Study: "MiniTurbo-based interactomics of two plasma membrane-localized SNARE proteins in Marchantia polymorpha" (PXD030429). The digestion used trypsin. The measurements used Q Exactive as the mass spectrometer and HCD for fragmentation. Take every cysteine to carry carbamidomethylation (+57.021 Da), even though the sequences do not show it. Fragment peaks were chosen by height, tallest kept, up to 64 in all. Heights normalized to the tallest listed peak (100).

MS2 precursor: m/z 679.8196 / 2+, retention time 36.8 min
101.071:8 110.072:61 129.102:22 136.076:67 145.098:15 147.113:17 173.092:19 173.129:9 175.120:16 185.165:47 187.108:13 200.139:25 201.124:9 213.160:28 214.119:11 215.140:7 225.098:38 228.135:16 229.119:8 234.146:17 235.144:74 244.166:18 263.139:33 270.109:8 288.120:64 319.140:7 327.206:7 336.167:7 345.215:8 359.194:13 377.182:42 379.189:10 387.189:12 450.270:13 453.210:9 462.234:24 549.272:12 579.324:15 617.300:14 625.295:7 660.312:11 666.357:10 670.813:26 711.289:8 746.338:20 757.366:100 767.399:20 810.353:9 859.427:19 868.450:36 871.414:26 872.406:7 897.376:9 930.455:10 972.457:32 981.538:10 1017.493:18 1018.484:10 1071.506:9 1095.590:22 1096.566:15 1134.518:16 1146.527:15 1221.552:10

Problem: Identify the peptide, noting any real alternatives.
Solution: TADVTNPPCVER
Confidence: almost certain

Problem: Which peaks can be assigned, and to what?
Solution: 145.10: a2, 173.09: b2, 175.12: y1, 270.11: b3-H2O, 288.12: b3, 359.19: a4, 379.19: y6++, 387.19: b4, 660.31: y5, 670.81: p-H2O++, 757.37: y6, 871.41: y7, 972.46: y8

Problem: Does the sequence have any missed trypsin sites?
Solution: Count: 0.

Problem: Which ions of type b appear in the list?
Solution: b2, b3 and b4.

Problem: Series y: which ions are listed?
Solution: y1, y5, y6, y7 and y8.